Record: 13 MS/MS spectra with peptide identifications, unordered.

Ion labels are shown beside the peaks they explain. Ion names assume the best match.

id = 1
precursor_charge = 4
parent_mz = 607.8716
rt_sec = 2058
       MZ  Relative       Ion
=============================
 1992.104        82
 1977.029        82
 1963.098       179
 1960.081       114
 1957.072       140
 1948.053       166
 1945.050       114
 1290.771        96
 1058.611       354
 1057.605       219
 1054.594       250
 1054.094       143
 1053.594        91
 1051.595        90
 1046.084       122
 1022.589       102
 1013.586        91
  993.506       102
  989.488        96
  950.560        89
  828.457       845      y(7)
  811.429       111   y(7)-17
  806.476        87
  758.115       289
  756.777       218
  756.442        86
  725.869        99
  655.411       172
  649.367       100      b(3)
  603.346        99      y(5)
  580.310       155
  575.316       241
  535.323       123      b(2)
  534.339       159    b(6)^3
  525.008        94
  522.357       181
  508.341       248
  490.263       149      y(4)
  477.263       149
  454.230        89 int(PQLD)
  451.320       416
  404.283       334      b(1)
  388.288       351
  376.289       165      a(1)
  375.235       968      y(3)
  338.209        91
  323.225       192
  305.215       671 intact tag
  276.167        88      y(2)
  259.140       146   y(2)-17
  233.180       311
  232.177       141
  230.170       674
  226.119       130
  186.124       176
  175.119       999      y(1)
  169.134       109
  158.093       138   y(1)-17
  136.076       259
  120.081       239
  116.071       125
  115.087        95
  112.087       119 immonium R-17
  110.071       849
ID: [TMTpro]-VMNSK[TMTpro]K[TMTpro]PQLDVTR
Chance of being right: 0.99
Alternative assignments: nothing close
Chemical formula: C88[13C]21H189N23[15N]6O29S; Monoisotopic mass: 2427.4453 Da; Share of listed intensity explained: 37%; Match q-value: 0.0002; Neutral mass: 2427.457 Da

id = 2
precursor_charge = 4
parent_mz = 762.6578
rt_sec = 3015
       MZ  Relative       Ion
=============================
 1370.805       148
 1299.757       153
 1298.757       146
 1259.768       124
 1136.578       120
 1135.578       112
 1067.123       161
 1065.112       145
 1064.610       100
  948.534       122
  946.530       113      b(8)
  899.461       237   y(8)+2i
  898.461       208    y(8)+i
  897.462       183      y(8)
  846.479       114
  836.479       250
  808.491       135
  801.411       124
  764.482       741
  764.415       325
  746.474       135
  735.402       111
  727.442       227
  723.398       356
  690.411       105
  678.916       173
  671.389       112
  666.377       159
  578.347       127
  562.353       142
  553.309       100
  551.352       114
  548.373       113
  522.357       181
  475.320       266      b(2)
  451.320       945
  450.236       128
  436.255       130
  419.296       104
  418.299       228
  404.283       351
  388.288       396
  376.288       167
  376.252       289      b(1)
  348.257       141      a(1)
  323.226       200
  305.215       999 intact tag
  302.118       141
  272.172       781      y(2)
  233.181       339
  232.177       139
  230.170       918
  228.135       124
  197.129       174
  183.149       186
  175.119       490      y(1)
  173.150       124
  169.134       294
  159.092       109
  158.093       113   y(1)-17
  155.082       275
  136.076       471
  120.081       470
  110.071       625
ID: [TMTpro]-AVQGGGATPVVGAVQGPVPGM[Oxidation]PPMTQAPR
Chance of being right: 0.85
Alternative assignments: nothing close
Chemical formula: C126[13C]7H220N36[15N]2O39S2; Monoisotopic mass: 3046.6017 Da; Share of listed intensity explained: 24%; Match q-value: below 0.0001; Neutral mass: 3046.602 Da

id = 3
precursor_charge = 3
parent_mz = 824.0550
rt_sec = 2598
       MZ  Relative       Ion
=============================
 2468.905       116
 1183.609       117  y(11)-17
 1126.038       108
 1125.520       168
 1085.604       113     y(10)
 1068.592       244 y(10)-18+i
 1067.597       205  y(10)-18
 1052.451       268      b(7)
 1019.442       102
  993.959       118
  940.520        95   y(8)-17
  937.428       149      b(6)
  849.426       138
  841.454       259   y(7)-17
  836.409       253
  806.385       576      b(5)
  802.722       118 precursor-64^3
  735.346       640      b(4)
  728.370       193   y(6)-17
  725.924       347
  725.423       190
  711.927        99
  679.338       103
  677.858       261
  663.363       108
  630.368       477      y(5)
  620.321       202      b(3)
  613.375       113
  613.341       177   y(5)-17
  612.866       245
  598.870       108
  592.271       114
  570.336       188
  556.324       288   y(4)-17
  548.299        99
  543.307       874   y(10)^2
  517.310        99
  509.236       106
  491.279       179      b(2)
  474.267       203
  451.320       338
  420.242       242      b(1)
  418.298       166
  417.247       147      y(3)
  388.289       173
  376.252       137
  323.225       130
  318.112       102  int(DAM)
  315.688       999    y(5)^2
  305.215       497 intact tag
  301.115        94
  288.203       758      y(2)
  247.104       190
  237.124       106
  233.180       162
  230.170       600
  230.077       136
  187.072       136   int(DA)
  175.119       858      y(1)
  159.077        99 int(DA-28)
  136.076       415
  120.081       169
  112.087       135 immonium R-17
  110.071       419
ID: [TMTpro]-DAEDAMDAM[Oxidation]DGAVLDGRELR
Chance of being right: 0.98
Alternative assignments: nothing close
Chemical formula: C93[13C]7H165N27[15N]2O39S2; Monoisotopic mass: 2469.1436 Da; Share of listed intensity explained: 58%; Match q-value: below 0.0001; Neutral mass: 2469.143 Da

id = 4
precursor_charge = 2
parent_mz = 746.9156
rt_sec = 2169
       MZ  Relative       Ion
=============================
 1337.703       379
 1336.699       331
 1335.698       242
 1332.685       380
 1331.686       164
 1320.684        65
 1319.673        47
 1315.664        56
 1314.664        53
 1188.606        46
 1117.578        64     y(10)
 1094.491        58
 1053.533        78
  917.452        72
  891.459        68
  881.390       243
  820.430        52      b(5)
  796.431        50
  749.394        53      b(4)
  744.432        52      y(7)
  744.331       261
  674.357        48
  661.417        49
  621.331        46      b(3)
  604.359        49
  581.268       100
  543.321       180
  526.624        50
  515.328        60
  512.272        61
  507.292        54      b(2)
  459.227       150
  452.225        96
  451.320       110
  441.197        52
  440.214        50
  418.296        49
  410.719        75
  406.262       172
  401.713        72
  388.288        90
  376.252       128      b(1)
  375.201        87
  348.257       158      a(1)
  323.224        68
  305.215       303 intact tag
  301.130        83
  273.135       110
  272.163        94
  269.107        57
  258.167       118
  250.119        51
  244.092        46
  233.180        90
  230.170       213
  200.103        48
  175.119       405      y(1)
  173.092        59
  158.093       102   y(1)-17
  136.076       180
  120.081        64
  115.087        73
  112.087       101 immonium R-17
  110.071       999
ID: [TMTpro]-AMNQAAQVLSR
Chance of being right: 0.90
Alternative assignments: nothing close
Chemical formula: C56[13C]7H110N18[15N]2O19S; Monoisotopic mass: 1491.8152 Da; Share of listed intensity explained: 19%; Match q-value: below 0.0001; Neutral mass: 1491.817 Da

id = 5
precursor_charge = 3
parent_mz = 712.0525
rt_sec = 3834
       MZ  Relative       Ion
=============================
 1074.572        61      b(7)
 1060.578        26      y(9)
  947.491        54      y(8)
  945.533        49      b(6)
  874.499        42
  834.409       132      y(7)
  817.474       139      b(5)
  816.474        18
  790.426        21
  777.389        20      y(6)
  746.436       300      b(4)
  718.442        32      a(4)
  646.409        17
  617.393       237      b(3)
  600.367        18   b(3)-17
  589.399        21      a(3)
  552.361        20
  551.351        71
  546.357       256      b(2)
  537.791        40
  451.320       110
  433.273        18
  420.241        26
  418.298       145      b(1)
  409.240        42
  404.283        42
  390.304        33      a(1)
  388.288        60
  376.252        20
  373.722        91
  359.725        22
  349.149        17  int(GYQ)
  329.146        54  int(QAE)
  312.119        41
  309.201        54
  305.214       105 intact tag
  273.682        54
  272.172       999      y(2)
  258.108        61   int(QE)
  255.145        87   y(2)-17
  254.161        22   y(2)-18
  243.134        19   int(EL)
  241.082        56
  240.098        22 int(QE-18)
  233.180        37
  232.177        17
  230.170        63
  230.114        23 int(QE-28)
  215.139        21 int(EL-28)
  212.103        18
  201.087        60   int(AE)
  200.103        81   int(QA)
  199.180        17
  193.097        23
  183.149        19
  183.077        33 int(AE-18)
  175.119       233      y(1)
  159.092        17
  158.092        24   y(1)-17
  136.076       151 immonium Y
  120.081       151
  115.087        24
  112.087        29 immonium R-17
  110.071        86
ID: [TMTpro]-LQAEAQELLGYQVDPR
Chance of being right: 0.99
Alternative assignments: nothing close
Chemical formula: C88[13C]7H153N23[15N]2O30; Monoisotopic mass: 2133.1391 Da; Share of listed intensity explained: 73%; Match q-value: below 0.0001; Neutral mass: 2133.136 Da

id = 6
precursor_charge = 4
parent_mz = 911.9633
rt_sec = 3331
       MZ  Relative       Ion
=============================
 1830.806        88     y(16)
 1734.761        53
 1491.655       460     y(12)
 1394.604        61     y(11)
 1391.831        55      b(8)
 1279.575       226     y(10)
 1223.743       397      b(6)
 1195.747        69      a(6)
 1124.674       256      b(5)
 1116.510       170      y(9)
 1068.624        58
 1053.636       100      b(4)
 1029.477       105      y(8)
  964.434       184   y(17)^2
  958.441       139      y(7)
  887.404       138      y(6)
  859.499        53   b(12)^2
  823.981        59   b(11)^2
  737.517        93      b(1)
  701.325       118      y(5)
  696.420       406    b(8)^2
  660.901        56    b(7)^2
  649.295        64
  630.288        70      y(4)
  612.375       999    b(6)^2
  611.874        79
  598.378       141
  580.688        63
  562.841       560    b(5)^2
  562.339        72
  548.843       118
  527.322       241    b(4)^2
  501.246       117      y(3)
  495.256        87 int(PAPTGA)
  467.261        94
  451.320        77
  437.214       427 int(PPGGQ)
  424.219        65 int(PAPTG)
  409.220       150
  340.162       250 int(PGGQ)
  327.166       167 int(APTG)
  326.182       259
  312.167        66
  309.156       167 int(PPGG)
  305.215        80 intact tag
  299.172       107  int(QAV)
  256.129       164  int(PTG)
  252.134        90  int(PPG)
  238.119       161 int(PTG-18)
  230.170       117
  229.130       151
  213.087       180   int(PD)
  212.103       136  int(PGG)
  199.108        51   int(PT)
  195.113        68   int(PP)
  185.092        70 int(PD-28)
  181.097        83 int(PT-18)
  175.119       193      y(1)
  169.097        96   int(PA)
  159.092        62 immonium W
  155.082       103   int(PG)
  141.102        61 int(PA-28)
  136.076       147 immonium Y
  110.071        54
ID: [TMTpro]-K[TMTpro]MGQAVPAPTGAPPGGQPDYSAAWAEYYR
Chance of being right: 0.99
Alternative assignments: nothing close
Chemical formula: C153[13C]14H248N38[15N]4O47S; Monoisotopic mass: 3643.8379 Da; Share of listed intensity explained: 84%; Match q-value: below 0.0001; Neutral mass: 3643.824 Da

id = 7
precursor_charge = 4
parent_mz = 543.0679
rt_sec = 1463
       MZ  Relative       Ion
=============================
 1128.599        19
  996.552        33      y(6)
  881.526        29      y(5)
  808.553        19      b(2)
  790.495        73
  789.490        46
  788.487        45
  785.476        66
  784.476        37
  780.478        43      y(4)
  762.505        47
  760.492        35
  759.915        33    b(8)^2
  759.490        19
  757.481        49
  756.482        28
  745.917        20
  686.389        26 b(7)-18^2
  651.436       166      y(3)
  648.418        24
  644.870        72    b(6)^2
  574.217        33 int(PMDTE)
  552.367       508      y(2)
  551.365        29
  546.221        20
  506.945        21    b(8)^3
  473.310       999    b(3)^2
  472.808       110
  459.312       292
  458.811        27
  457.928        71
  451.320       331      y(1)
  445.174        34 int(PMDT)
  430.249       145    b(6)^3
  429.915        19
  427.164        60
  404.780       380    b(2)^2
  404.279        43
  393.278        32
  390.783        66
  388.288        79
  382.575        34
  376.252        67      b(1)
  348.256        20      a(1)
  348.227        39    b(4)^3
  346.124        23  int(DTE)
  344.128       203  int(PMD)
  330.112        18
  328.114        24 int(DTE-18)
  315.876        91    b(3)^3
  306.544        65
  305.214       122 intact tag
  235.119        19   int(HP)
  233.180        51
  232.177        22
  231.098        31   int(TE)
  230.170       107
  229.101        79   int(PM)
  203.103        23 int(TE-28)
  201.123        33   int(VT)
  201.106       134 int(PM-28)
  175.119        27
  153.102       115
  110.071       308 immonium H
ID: [TMTpro]-AK[TMTpro]HPMDTEVTK[TMTpro]
Chance of being right: 0.99
Alternative assignments: nothing close
Chemical formula: C77[13C]21H164N18[15N]6O27S; Monoisotopic mass: 2168.2445 Da; Share of listed intensity explained: 69%; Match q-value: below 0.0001; Neutral mass: 2168.242 Da

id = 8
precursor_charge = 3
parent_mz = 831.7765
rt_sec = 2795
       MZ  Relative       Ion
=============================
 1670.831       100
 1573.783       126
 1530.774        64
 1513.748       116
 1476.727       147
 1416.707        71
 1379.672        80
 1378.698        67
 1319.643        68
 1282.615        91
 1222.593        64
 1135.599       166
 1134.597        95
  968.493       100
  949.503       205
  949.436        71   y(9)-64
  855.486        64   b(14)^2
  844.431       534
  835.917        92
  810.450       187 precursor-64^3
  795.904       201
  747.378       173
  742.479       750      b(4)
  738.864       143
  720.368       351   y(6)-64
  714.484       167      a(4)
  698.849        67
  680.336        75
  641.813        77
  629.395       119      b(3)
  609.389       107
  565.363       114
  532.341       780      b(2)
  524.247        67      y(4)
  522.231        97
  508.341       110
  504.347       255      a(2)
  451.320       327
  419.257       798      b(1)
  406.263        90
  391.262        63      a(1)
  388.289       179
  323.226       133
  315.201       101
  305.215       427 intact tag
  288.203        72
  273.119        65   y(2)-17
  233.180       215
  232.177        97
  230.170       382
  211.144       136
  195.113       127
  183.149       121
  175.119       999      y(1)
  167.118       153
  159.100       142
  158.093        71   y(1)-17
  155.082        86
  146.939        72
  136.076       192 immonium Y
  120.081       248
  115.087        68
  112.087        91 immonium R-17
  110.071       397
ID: [TMTpro]-NLPLPPPPPPRGGDLM[Oxidation]AYDR
Chance of being right: 0.90
Alternative assignments: nothing close
Chemical formula: C106[13C]7H178N28[15N]2O31S; Monoisotopic mass: 2492.3171 Da; Share of listed intensity explained: 46%; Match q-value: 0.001; Neutral mass: 2492.308 Da

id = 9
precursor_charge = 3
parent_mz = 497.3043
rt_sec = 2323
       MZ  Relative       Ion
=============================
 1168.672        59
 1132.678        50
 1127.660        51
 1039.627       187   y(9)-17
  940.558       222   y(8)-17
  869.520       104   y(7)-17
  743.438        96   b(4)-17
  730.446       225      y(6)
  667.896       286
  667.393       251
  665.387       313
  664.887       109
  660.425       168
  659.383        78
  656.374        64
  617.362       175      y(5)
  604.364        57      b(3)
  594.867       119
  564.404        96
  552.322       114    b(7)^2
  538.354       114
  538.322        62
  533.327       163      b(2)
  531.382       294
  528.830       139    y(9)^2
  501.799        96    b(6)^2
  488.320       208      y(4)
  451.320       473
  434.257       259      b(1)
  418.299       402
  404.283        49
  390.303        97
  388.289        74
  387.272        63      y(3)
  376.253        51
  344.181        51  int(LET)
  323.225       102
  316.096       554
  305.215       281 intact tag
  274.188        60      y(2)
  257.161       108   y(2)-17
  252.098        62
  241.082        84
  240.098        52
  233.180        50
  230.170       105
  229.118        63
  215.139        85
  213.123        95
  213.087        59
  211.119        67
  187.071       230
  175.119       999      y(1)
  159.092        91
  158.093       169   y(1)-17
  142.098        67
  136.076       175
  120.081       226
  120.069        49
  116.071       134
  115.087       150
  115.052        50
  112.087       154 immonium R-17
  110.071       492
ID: [TMTpro]-EVARLETLVR
Chance of being right: 0.99
Alternative assignments: nothing close
Chemical formula: C59[13C]7H117N17[15N]2O19; Monoisotopic mass: 1488.8949 Da; Share of listed intensity explained: 38%; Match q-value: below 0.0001; Neutral mass: 1488.891 Da

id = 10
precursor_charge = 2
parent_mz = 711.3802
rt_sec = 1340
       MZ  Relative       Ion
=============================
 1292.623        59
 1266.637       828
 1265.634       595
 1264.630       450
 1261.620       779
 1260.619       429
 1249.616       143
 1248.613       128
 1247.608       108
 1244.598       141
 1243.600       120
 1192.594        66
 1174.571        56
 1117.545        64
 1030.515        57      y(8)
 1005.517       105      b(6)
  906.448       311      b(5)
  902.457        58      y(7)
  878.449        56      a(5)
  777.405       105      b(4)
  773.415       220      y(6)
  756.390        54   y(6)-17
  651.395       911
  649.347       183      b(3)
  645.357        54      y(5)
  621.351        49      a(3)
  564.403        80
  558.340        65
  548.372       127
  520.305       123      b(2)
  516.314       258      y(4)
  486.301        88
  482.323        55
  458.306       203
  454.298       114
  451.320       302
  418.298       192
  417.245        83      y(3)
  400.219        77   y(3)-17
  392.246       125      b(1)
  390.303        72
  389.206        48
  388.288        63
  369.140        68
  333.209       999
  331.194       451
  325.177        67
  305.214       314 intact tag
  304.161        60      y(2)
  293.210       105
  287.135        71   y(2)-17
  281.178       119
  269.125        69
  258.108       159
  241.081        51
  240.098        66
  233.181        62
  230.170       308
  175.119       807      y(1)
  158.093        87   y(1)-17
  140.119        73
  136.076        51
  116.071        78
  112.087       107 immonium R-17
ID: [TMTpro]-SQEQEVLER
Chance of being right: 0.99
Alternative assignments: nothing close
Chemical formula: C53[13C]7H101N15[15N]2O22; Monoisotopic mass: 1420.7483 Da; Share of listed intensity explained: 27%; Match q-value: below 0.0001; Neutral mass: 1420.746 Da

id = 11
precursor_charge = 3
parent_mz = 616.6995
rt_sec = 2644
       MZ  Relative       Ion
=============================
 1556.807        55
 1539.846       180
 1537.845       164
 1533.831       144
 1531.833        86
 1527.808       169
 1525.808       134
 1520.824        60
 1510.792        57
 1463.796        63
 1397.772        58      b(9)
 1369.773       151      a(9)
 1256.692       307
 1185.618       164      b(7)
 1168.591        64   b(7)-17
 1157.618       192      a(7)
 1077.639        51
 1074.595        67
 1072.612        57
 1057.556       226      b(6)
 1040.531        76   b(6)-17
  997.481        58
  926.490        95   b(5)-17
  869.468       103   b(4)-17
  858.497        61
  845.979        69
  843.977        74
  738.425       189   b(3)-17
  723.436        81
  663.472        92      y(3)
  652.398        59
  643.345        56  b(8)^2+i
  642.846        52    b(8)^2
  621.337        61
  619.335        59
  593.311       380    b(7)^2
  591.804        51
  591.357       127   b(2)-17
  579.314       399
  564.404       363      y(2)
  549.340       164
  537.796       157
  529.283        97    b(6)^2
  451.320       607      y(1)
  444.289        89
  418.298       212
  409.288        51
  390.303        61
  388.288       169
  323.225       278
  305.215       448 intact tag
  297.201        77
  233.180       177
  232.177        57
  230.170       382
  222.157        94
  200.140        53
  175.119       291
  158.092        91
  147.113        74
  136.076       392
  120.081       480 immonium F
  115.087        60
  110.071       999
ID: [TMTpro]-RFFMGNQVLK[TMTpro]
Chance of being right: 0.90
Alternative assignments: nothing close
Chemical formula: C73[13C]14H140N18[15N]4O19S; Monoisotopic mass: 1847.0737 Da; Share of listed intensity explained: 38%; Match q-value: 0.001; Neutral mass: 1847.077 Da

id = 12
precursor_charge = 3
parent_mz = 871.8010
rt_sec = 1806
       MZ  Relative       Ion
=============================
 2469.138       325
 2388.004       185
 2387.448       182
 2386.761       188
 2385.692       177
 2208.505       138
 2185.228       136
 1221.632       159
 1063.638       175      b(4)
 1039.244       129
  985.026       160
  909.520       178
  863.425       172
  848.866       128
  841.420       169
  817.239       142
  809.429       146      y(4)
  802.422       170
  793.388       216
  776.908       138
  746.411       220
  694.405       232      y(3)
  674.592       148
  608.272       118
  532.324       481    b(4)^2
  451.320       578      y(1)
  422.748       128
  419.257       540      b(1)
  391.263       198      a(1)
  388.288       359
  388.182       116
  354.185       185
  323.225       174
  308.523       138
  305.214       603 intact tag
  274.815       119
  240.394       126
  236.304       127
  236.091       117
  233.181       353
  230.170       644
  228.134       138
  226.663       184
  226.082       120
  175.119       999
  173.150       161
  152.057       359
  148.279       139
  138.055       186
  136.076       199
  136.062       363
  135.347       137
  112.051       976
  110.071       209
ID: [TMTpro]-NPK[TMTpro]DPESNINSDNEK[TMTpro]
Chance of being right: 0.90
Alternative assignments: nothing close
Chemical formula: C92[13C]21H184N24[15N]6O39; Monoisotopic mass: 2612.3864 Da; Share of listed intensity explained: 22%; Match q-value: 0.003; Neutral mass: 2612.381 Da

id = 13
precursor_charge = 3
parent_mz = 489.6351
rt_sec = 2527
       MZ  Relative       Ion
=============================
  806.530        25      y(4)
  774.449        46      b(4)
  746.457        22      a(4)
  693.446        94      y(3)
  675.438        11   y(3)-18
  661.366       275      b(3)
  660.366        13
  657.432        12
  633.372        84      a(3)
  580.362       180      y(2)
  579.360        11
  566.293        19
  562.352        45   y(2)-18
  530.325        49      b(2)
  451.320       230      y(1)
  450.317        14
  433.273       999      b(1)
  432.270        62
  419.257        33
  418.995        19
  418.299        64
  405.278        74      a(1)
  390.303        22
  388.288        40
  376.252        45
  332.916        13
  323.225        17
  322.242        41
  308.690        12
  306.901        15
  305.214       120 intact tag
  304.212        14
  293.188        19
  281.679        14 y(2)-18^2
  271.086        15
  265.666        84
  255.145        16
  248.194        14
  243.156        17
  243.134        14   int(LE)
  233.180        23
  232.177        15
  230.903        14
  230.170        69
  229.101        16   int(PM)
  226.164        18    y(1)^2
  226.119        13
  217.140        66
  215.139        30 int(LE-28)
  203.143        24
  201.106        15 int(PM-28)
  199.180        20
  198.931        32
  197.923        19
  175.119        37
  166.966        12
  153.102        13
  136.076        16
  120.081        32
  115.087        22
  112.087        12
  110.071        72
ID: [TMTpro]-QPMILEK[TMTpro]
Chance of being right: 0.99
Alternative assignments: nothing close
Chemical formula: C54[13C]14H117N11[15N]4O17S; Monoisotopic mass: 1465.8824 Da; Share of listed intensity explained: 67%; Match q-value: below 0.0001; Neutral mass: 1465.883 Da

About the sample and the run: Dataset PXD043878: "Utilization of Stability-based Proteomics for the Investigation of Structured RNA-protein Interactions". Taxon: Homo sapiens. Digestion protease: trypsin. Instrument = Orbitrap Exploris 480; fragmentation = HCD.